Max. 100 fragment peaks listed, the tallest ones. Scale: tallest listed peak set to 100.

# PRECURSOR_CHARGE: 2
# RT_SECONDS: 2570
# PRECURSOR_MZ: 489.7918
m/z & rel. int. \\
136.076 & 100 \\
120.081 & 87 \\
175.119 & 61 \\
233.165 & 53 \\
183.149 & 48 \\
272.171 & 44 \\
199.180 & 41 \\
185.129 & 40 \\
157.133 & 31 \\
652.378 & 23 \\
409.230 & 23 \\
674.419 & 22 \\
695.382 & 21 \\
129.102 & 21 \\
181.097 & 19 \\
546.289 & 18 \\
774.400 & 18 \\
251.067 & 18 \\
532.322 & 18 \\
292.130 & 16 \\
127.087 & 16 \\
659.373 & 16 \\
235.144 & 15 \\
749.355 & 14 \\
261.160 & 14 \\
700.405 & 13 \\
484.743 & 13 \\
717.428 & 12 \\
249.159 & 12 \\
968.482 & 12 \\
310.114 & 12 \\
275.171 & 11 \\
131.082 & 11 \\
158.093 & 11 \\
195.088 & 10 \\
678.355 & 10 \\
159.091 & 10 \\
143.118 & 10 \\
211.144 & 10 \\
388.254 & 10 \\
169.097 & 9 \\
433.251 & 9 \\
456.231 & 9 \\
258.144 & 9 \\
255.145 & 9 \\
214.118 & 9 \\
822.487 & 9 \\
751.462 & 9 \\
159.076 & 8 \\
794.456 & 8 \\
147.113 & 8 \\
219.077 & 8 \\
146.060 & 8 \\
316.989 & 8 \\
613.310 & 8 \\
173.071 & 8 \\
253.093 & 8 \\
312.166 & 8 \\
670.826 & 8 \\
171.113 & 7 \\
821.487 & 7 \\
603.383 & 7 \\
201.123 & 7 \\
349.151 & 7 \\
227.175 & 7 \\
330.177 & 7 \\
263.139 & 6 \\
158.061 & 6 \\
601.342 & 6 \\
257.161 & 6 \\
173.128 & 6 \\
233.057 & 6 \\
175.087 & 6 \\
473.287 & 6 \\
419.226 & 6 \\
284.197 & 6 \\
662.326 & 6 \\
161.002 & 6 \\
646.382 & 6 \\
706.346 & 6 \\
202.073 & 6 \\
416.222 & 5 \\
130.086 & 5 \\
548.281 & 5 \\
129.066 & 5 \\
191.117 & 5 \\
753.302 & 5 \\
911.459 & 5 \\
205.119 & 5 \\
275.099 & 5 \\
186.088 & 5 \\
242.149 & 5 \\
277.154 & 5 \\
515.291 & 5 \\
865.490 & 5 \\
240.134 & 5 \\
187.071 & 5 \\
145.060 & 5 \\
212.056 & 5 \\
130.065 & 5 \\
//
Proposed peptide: LAVYVSK(carb)R (confidence 90%)
Modifications: carbamylation on K7; Error: +3.3 ppm; Explained intensity: 24%; Cleavages seen: 6 of 7; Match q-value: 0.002; Taxon: Salpingoeca rosetta; Neutral mass: 977.569 Da; Residues the ladder does not order: S6-K7
Assigned peaks:
136.076 → imm(Y)
157.133 → a2
158.093 → y1-NH3
175.119 → y1
185.129 → b2
284.197 → b3
416.222 → y3-NH3
433.251 → y3
515.291 → y4-NH3
532.322 → y4
678.355 → y5-NH3
695.382 → y5
794.456 → y6
865.490 → y7

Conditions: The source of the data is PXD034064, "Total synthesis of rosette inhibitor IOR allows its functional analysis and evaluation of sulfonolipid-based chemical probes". The protein sample was treated with trypsin for digestion.